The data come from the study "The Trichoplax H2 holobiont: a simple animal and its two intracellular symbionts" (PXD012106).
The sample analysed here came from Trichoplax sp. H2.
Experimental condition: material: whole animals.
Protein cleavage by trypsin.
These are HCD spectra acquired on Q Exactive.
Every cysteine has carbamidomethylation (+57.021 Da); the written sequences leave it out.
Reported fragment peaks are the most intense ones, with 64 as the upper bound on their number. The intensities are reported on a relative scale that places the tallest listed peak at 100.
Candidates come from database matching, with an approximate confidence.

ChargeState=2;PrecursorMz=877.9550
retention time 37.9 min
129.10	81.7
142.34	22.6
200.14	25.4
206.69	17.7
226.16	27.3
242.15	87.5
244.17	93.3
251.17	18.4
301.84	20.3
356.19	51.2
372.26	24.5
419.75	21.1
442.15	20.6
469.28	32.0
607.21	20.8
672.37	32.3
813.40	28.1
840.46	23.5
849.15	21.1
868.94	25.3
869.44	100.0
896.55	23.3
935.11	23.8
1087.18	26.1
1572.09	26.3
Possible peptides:
  LQNIKQDQDQGDKPK 99%
Formula: C73H123N23O27
Calculated mass: 1753.8959 Da
Precursor mass error: -0.2 ppm
Share of listed intensity explained: 62%
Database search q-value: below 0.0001
Protein: Small integral membrane protein 15 (TRIADDRAFT_60436, B3S875)
Measured neutral mass: 1753.895 Da
Residues the ladder does not order: L1-Q2, K5-D7, Q8-D9, Q10-D12, P14-K15
Ions assigned:
m/z 244.17: y2+
m/z 372.26: y3+
m/z 672.37: y6+
m/z 242.15: b2+
m/z 356.19: b3+
m/z 469.28: b4+
m/z 840.46: b7+
m/z 129.10: y1-H2O+
m/z 226.16: y2-H2O+
m/z 869.44: p-NH3++